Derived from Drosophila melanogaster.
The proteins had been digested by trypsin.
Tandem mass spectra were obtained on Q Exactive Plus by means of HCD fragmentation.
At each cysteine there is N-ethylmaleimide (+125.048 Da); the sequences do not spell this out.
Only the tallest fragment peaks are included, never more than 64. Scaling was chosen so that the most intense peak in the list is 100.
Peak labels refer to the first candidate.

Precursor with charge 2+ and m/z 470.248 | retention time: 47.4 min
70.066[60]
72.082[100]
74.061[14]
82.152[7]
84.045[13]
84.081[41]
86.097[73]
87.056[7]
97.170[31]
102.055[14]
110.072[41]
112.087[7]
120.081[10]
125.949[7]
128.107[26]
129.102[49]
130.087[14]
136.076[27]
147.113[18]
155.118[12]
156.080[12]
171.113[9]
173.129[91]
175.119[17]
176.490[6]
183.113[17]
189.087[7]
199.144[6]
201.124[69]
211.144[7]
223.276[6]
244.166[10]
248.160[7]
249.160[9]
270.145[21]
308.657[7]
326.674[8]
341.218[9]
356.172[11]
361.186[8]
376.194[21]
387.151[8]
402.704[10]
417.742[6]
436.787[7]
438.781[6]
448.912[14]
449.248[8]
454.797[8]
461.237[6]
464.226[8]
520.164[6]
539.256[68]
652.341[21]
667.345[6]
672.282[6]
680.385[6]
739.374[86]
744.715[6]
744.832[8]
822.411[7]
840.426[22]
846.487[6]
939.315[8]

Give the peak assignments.
y1 +R = 175.12; y3 +SN = 376.19; y4 +Y = 539.26; y5 +L = 652.34; y5 2+ = 326.67; y6 +S = 739.37; y7 +T = 840.43; b2 +VT = 201.12; y6-H2O 2+ = 361.19; y7-H2O = 822.41; b2-H2O = 183.11; b3-H2O = 270.15; a2 = 173.13; TS internal = 189.09; imm V = 72.08; imm T = 74.06; imm L/I = 86.10; imm N = 87.06; imm R-NH3 = 112.09; imm Y = 136.08

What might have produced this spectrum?
VTSLYSNR, 0.99

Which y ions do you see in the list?
y1, y3, y4, y5, y6 and y7.